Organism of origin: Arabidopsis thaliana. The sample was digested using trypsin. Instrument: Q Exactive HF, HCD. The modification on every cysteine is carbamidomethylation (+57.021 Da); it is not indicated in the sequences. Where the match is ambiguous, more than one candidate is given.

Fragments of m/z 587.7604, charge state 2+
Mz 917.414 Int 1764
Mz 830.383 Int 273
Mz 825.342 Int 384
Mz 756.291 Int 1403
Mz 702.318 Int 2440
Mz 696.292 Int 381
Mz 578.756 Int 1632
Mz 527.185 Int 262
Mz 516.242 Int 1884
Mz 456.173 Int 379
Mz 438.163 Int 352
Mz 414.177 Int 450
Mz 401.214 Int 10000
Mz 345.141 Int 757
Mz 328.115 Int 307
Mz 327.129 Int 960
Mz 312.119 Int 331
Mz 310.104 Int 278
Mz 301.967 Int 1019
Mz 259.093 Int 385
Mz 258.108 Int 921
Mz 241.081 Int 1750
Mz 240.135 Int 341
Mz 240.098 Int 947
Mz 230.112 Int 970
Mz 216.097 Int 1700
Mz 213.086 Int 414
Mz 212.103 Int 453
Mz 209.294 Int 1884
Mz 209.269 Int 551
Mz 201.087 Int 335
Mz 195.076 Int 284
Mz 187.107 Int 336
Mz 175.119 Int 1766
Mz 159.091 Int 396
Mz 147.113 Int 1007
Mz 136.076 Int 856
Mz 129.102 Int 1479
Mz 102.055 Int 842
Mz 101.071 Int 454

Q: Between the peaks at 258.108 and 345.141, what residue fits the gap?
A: That is a gap of 87.033, so it matches serine (S) (residue mass 87.032).

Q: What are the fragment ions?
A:
y1: 175.119
y3: 401.214
y4: 516.242
y5: 702.318
y6: 830.383
y7: 917.414
b2: 258.108
b3: 345.141
b2-18: 240.098
b2-17: 241.081
b3-18: 327.129
b3-17: 328.115
b4-17: 456.173
b6-18: 756.291
a1: 101.071
a2: 230.112
precursor-18^2: 578.756
internal DP: 213.086
internal SQ: 216.097
Imm-E: 102.055
Imm-W: 159.091

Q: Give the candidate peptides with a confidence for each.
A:
#1 QESQWDPER	0.99